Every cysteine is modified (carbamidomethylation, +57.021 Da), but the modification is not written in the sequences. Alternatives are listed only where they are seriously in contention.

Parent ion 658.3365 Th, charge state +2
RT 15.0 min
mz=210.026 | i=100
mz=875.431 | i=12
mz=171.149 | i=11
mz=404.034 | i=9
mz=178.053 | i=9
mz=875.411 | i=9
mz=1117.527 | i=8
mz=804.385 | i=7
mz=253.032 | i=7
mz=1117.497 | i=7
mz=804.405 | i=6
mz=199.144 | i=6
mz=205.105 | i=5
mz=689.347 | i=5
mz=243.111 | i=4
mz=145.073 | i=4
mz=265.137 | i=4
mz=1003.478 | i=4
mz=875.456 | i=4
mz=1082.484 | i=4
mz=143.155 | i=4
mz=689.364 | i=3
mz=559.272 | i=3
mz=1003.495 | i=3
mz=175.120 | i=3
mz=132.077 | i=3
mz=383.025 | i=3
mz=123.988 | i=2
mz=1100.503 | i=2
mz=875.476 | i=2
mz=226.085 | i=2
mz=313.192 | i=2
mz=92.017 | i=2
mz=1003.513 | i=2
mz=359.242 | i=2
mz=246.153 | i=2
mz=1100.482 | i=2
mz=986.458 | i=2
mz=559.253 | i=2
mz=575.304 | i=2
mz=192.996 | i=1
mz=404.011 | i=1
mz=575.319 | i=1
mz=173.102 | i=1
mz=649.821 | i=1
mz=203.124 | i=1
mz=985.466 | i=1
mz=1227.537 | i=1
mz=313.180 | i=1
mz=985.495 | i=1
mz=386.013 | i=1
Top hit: VVNQADNSELAR
Chance of being right: 0.99
Runners-up: none close
Share of listed intensity explained: 25%; Cleavages seen: 9 of 11; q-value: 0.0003; Residues whose order the peaks leave open: S8-E9
Identified fragments: 175.12 [y1]; 246.15 [y2]; 359.24 [y3]; 575.32 [y5]; 689.36 [y6]; 804.39 [y7]; 875.43 [y8]; 1003.48 [y9]; 1117.53 [y10]; 559.27 [y10(2+)]; 199.14 [b2]; 313.19 [b3]; 985.47 [y9-H2O]; 986.46 [y9-NH3]; 1100.50 [y10-NH3]; 171.15 [a2]; 649.82 [prec-NH3(2+)]

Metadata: The sample was taken from Streptomyces globisporus. A Streptomyces globisporus isolate (strain M1) from the rhizosphere of a traditional medicinal plant was characterised as a source of antimicrobial secondary metabolites. Its intracellular proteome from mycelium of a three-day broth culture was profiled by a single label-free shotgun proteomics run. The sample: strain: M1 (rhizosphere isolate); material: mycelium (intracellular proteins); time: 3 days; extract: tryptic/Lys-C peptides of TCA-precipitated protein. Enzyme: trypsin. The peptides were measured on TripleTOF 5600.